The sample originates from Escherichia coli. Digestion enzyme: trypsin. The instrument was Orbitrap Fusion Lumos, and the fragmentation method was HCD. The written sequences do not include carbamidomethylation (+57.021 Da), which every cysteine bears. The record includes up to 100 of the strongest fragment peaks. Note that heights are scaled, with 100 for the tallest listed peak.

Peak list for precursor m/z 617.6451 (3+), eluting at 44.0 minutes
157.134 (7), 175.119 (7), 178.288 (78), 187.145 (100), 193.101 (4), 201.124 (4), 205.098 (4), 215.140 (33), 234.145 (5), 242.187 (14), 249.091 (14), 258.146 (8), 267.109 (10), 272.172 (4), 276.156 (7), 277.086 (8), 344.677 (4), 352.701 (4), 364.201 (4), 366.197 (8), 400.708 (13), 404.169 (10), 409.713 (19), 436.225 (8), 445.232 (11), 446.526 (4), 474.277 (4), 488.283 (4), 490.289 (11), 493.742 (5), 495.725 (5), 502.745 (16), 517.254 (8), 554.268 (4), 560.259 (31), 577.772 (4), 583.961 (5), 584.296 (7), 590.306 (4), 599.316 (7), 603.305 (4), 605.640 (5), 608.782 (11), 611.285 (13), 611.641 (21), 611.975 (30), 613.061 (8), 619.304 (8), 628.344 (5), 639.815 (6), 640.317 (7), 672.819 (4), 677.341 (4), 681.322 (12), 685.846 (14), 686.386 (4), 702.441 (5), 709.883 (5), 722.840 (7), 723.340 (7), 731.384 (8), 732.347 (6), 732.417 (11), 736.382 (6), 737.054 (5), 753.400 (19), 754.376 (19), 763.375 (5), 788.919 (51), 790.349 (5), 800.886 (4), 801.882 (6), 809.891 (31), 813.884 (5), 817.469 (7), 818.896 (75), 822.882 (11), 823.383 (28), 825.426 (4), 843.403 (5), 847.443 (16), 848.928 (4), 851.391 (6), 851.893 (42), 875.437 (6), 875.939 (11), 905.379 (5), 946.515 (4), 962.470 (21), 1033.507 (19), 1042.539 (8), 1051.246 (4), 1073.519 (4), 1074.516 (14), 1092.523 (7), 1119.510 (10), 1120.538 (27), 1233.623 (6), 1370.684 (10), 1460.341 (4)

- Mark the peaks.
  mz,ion
187.145,a(2)
201.124,internal LS
215.140,b(2)
258.146,y(2)-18
267.109,internal EH
276.156,y(2)
366.197,b(6)(2+)
400.708,b(7)-18(2+)
404.169,internal EHH
409.713,b(7)(2+)
436.225,b(8)-18(2+)
445.232,b(8)(2+)
490.289,y(4)
493.742,b(9)-18(2+)
502.745,b(9)(2+)
517.254,y(9)(2+)
560.259,b(10)(2+)
583.961,y(15)(3+)
584.296,y(15)(3+) M+1
611.641,p-18(3+)
611.975,p-18(3+) M+1
681.322,b(12)(2+)
685.846,y(12)(2+)
722.840,b(13)-18(2+)
723.340,b(13)-18(2+) M+1
731.384,b(6)
732.417,y(6)
754.376,y(13)(2+)
809.891,y(14)-18(2+)
818.896,y(14)(2+)
847.443,y(7)
875.437,y(15)(2+)
875.939,y(15)(2+) M+1
962.470,y(8)
1033.507,y(9)
1119.510,b(10)
1120.538,y(10)
1233.623,y(11)
1370.684,y(12)

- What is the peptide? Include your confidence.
  TIEHHLSADDLETLEK (prob. 99%)